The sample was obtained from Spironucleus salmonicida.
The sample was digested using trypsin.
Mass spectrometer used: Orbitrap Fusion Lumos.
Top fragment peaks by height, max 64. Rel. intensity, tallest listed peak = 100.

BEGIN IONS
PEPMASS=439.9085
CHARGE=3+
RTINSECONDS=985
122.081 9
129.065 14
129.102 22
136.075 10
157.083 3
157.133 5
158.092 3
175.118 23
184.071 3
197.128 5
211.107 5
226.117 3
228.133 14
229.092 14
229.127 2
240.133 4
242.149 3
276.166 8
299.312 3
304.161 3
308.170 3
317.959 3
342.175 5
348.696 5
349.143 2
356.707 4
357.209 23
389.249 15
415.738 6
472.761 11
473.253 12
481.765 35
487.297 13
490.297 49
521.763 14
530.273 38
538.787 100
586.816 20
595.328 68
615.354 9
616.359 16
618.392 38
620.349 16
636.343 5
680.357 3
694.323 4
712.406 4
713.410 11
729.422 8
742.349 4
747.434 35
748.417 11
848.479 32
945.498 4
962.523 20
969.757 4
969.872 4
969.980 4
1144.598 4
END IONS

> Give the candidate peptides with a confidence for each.
GALNNTEKTITR
Assignment confidence: 99%

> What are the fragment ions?
129.065 (b2), 158.092 (y1-NH3), 175.118 (y1), 228.133 (int(LN)), 229.092 (int(NN)), 242.149 (b3), 276.166 (y2), 342.175 (int(LNN)), 389.249 (y3), 415.738 (y7-H2O++), 472.761 (y8-H2O++), 473.253 (y8-NH3++), 481.765 (y8++), 490.297 (y4), 530.273 (y9-NH3++), 538.787 (y9++), 586.816 (y10-NH3++), 595.328 (y10++), 618.392 (y5), 729.422 (y6-H2O), 747.434 (y6), 848.479 (y7), 945.498 (y8-NH3), 962.523 (y8)